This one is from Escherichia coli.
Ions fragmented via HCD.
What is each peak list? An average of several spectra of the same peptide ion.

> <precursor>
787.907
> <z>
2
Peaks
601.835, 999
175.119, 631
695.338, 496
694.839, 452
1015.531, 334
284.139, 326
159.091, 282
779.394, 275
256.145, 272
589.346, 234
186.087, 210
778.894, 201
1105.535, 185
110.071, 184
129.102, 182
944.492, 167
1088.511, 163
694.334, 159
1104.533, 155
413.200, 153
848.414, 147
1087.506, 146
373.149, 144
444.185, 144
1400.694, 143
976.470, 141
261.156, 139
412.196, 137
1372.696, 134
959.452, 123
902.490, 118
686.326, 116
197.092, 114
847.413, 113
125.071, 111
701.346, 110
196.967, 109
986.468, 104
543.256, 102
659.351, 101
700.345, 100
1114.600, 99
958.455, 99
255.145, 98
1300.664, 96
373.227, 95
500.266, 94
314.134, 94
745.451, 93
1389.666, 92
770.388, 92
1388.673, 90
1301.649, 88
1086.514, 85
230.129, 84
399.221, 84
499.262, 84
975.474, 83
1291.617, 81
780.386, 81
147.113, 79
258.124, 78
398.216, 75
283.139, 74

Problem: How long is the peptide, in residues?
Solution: The peptide has 14 residues.

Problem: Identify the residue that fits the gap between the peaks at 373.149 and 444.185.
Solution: Subtraction gives 71.036, which matches the residue mass of alanine (A) (71.037).

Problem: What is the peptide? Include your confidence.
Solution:
- WADAVASERPAFVR, 99%

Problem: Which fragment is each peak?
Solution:
ion	m/z
y1+ +R	175.119
y5+	589.346
y6+ +R	745.451
y11++	601.835
y12++ +D	659.351
b2+ +WA	258.124
b3+ +D	373.149
b4+ +A	444.185
b5+ +V	543.256
b9+	986.468
b13+	1400.694
y8-NH3+	944.492
y9-NH3+	1015.531
y10-NH3+	1114.600
y12-NH3+	1300.664
a2+	230.129
a13+	1372.696
parent-H2O++	778.894
parent-NH3++	779.394
imm W	159.091
y12-NH3+ isotope	1301.649

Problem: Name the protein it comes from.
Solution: Endonuclease V (nfi, P68739), residues 204 to 217.

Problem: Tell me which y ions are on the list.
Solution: y1, y5, y6, y11 and y12.

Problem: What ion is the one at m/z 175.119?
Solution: m/z 175.119 is labelled y1+, which refers to the last residue (R), charge 1+.

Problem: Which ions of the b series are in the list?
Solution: b2, b3, b4, b5, b9 and b13.